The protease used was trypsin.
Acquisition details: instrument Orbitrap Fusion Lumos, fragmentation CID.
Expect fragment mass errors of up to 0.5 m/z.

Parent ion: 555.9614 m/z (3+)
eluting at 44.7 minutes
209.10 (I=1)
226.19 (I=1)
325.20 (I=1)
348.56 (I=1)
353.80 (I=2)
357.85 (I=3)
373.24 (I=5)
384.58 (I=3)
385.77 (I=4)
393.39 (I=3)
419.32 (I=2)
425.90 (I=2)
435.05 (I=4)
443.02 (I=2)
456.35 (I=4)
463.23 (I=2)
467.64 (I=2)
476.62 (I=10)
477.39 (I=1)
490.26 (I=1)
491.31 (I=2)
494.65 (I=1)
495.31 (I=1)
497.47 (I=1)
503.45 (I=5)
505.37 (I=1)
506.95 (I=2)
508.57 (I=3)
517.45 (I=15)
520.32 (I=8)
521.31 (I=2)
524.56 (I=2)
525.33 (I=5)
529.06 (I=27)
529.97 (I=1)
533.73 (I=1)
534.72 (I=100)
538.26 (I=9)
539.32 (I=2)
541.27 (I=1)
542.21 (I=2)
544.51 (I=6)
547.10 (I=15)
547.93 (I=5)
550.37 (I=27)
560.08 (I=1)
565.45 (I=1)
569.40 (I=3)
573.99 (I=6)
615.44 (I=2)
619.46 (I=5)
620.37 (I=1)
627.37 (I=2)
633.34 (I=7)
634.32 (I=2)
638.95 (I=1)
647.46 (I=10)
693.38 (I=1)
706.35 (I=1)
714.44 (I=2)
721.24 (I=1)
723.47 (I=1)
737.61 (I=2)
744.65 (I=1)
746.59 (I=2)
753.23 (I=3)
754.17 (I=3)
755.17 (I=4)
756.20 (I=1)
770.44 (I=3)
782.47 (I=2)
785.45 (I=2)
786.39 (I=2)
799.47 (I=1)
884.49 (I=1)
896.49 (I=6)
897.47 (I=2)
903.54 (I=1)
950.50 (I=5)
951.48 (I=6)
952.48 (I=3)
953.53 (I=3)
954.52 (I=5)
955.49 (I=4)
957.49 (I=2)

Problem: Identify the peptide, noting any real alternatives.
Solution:
  (tmtpro)-SLNYNHLM(ox)PTR [99%]

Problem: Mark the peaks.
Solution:
ion	m/z
y3	373.24
y4	520.32
y5	633.34
y6	770.44
y6(2+)	385.77
b3	619.46
b4	782.47
b5	896.49
b6(2+)	517.45
b7(2+)	573.99
b8(2+)	647.46
b10(2+)	746.59
p-H2O(3+)	550.37
y4+i	521.31
b3+i	620.37
y5+i	634.32
b5+i	897.47

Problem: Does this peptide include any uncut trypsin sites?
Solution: No, none.

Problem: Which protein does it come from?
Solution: 60S ribosomal protein L27 (RpL27, Q9VBN5), residues 74 to 84.

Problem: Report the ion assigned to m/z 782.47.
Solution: The peak at m/z 782.47 comes from b4, that is, the first 4 residues (SLNY), charge 1+.